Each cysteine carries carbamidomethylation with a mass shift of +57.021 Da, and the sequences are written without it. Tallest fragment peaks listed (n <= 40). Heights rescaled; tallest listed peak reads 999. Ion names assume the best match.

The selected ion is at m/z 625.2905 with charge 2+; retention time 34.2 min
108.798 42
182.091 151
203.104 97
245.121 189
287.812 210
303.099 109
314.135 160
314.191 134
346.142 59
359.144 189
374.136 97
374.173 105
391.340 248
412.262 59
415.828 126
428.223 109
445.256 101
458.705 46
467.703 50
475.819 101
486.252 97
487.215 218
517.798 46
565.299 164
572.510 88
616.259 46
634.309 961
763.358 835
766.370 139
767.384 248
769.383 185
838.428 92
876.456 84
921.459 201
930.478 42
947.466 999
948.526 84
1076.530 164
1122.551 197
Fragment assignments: 634.309 y6; 763.358 y7 +E; 876.456 y8 +L; 947.466 y9 +A; 1076.530 y10 +E; 303.099 b2 +[Acetyl]-ME; 374.136 b3 +A; 487.215 b4 +L; 616.259 b5 +E; 245.121 y2-NH3; 346.142 a3
ID: [Acetyl]-MEALESEGVSR - confident
Modified residues: acetylation on the N-terminus | Error: +0.7 ppm | Bond coverage: 5 of 10 | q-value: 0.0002 | Precursor neutral mass: 1248.566 Da

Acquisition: Origin (species): Ovis aries. Enzyme: trypsin. The mass spectrometer used for acquisition was timsTOF Pro.